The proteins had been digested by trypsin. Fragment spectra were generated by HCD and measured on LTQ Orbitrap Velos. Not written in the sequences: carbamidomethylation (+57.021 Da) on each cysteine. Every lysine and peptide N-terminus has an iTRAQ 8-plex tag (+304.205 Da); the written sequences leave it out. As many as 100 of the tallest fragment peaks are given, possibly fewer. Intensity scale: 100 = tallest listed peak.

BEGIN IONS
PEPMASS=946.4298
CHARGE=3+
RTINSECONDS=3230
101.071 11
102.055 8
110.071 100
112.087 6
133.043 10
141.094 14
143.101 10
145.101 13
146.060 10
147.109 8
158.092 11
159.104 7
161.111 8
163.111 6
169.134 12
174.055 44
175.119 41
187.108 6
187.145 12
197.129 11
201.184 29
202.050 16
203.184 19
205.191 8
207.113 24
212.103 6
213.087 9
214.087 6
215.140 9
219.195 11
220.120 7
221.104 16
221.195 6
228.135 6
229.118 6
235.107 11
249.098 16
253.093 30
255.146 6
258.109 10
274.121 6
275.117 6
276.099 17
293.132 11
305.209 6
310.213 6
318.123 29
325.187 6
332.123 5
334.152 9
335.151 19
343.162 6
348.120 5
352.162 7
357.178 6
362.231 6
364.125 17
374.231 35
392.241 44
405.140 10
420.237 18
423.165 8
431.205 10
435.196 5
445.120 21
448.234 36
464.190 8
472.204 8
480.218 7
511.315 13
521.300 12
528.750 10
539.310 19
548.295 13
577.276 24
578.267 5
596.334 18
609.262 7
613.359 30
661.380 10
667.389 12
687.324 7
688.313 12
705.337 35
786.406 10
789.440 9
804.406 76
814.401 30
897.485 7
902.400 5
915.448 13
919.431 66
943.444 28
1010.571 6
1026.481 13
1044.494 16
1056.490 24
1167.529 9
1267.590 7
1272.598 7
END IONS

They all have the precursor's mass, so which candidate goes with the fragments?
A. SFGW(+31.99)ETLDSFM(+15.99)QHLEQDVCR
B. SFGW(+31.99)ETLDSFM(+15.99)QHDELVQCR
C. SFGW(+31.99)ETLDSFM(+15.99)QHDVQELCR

(C)
Matched b and y ions stand at 13 for A, 13 for B and 16 for C.

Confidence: strong
Fragment matches: 175.119 -> y1 | 335.151 -> y2 | 448.234 -> y3 | 577.276 -> y4 | 705.337 -> y5 | 804.406 -> y6 | 919.431 -> y7 | 1056.490 -> y8 | 528.750 -> y8²⁺ | 392.241 -> b1 | 539.310 -> b2 | 596.334 -> b3 | 814.401 -> b4 | 943.444 -> b5 | 1044.494 -> b6 | 1272.598 -> b8 | 158.092 -> y1-NH3 | 318.123 -> y2-NH3 | 431.205 -> y3-NH3 | 687.324 -> y5-H2O | 688.313 -> y5-NH3 | 902.400 -> y7-NH3 | 1167.529 -> y9-NH3 | 1267.590 -> y10-CH4SO | 521.300 -> b2-H2O | 1026.481 -> b6-H2O | 511.315 -> a2 | 786.406 -> a4 | 915.448 -> a5 | 187.145 -> int(TL-CO) | 197.129 -> int(TL-H2O) | 207.113 -> int(SF-CO) | 215.140 -> int(TL) | 228.135 -> int(VQ) | 229.118 -> int(LD) | 235.107 -> int(SF) | 253.093 -> int(HD) | 258.109 -> int(QE) | 274.121 -> int(LC) | 276.099 -> int(GW(+31.99)) | 343.162 -> int(DVQ) | 348.120 -> int(W(+31.99)E) | 352.162 -> int(HDV) | 357.178 -> int(VQE) | 405.140 -> int(GW(+31.99)E) | 423.165 -> int(FGW(+31.99)) | 472.204 -> int(DVQE) | 480.218 -> int(QHDV) | 101.071 -> Q immonium | 102.055 -> E immonium | 110.071 -> H immonium | 112.087 -> R-NH3 immonium | 133.043 -> C(cam) immonium | 305.209 -> whole tag